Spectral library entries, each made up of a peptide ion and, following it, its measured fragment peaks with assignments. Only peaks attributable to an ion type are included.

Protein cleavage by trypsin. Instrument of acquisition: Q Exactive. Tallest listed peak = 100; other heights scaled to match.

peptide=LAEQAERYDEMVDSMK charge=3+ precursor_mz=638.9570
157.133 100 a2
173.092 18 internal-AE-CO
185.128 70 b2
201.087 24 internal-AE
215.102 18 internal-VD
278.152 41 y2
311.135 12 internal-AEQ-H2O
329.144 14 internal-AEQ
365.185 94 y3
435.199 7 internal-RYD
480.212 58 y4
579.275 28 y5
710.322 16 y6
792.832 7 y13-NH3 2+
839.361 18 y7
892.375 64 y15-H2O 2+
1473.636 47 y12
1601.693 44 y13
1730.736 79 y14
1801.767 70 y15
Estimated confidence: 0.99